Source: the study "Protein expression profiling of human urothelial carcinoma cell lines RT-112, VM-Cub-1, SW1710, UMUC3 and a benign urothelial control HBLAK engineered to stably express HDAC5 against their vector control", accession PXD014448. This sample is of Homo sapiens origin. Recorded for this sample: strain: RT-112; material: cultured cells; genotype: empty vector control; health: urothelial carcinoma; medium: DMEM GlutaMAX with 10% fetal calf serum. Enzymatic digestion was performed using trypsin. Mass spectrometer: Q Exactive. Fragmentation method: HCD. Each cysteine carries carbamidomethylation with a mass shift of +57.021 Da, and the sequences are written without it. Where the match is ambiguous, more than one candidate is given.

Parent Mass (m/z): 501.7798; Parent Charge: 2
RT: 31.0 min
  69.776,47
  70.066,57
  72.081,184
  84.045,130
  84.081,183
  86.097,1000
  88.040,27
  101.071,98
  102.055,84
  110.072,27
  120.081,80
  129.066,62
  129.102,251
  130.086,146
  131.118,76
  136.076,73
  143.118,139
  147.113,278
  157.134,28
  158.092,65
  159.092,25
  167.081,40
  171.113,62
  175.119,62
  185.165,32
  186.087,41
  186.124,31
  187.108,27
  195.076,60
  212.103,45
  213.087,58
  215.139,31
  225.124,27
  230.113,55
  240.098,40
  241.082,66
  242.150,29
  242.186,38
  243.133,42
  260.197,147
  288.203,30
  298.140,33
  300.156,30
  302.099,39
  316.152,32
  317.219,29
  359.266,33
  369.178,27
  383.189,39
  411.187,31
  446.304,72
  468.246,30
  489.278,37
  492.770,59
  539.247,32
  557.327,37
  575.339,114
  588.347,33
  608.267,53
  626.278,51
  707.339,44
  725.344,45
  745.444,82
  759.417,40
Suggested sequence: QEGLESVLK, very high
Molecular formula: C43H75N11O16 | Share of listed intensity explained: 71% | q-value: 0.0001
Ions assigned:
imm(V)	72.081
imm(E-H2O)	84.045
imm(K-NH3)	84.081
imm(L/I)	86.097
a1	101.071
imm(E)	102.055
y1-H2O	129.102
y1-NH3	130.086
int GL-CO	143.118
y1	147.113
int GL	171.113
int SV	187.108
y4-NH3 2+	215.139
int LE-H2O	225.124
a2	230.113
b2-H2O	240.098
b2-NH3	241.082
y2-H2O	242.186
int LE	243.133
y2	260.197
int ESV-H2O	298.140
int EGL	300.156
int ESV	316.152
y3	359.266
b4-NH3	411.187
p-H2O 2+	492.770
b5-H2O	539.247
y5-H2O	557.327
y5	575.339
b6-H2O	626.278
b7-H2O	725.344
y7	745.444